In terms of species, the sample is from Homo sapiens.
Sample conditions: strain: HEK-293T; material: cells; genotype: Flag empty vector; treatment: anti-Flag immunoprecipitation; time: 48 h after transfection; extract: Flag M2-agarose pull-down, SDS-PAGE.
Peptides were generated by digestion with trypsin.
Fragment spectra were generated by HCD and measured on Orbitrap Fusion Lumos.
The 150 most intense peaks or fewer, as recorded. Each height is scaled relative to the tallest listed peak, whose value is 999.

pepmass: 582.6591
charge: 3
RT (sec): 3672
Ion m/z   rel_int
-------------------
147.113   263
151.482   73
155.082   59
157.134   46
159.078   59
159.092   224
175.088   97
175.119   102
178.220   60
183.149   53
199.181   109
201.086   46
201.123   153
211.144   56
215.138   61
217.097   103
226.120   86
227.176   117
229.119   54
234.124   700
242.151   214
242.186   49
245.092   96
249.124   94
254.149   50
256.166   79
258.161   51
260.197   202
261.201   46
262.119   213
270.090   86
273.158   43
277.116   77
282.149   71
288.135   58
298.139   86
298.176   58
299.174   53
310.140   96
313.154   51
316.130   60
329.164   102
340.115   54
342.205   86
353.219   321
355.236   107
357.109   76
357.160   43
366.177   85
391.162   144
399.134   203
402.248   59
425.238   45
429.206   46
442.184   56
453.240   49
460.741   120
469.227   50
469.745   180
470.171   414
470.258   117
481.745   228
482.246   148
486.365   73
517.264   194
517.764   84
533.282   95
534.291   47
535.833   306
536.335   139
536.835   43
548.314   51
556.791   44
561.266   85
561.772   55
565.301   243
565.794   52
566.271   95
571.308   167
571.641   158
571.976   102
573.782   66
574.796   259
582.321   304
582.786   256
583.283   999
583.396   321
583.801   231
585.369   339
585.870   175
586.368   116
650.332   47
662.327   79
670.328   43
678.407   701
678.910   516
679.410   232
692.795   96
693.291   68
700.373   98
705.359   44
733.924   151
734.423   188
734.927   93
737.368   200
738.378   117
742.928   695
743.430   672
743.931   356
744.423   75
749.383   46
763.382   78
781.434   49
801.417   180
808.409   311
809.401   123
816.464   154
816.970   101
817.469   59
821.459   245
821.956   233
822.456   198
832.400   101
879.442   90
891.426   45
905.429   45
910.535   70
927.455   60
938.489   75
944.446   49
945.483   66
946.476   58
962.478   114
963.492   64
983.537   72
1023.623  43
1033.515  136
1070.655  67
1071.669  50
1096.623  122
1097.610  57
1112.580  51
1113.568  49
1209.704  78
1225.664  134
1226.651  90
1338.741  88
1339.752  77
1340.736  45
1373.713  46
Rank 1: NFEWVAERVELLLK
Est. probability: 0.99
Runners-up: n/a
Chemical formula: C82H128N20O22
Mass error: +2.4 ppm
Bonds covered: 8 of 13
What each peak is: 147.113 y1+, 260.197 y2+, 486.365 y4+, 1070.655 y9+, 535.833 y9++, 585.369 y10++, 678.407 y11++, 742.928 y12++, 816.464 y13++, 262.119 b2+, 391.162 b3+, 242.186 y2-H2O+, 733.924 y12-H2O++, 245.092 b2-NH3+, 234.124 a2+, 342.205 int VEL, 159.092 Imm-W, 261.201 y2+ isotope, 536.335 y9++ isotope, 536.835 y9++ 2nd isotope, 585.870 y10++ isotope, 586.368 y10++ 2nd isotope, 678.910 y11++ isotope, 679.410 y11++ 2nd isotope, 734.423 y12-H2O++ isotope, 734.927 y12-H2O++ 2nd isotope, 743.430 y12++ isotope, 743.931 y12++ 2nd isotope, 816.970 y13++ isotope, 817.469 y13++ 2nd isotope